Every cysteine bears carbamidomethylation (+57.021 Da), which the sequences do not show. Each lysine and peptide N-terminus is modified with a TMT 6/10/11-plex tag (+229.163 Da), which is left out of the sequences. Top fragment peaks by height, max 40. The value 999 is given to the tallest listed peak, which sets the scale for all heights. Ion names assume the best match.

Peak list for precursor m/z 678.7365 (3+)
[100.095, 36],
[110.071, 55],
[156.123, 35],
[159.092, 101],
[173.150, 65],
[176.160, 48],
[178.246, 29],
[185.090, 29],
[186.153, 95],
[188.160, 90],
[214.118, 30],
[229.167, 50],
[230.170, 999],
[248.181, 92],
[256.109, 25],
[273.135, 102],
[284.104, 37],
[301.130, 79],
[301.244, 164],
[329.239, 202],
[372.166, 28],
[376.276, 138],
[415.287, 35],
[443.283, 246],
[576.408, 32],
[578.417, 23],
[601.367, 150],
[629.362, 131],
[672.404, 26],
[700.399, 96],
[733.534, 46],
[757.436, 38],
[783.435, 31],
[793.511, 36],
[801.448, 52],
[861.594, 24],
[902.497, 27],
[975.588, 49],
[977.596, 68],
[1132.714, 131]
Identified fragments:
* 376.28 = y1 +K
* 733.53 = y2 +K
* 861.59 = y3 +Q
* 1132.71 = y6 +PSS
* 329.24 = b1 +V
* 443.28 = b2 +N
* 629.36 = b3 +W
* 700.40 = b4 +A
* 801.45 = b5 +T
* 902.50 = b6 +T
* 783.44 = b5-H2O
* 301.24 = a1
* 415.29 = a2
* 601.37 = a3
* 672.40 = a4
* 273.14 = int. NW-CO
* 301.13 = int. NW
* 372.17 = int. NWA
* 159.09 = imm(W)
* 230.17 = tag ion
Best match: VNWATTPSSQKK
Posterior probability: 0.99
Formula: C83[13C]12H155N20[15N]3O25 | Theoretical neutral mass: 2033.1878 Da | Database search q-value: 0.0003 | Order not fixed by the main ion series: P7-S9

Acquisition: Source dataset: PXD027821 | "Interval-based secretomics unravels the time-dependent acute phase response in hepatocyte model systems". The sample material stems from Homo sapiens. Conditions of this sample: material: secretome (cell culture supernatant). Proteins were cut into peptides with trypsin. The instrument was Q Exactive.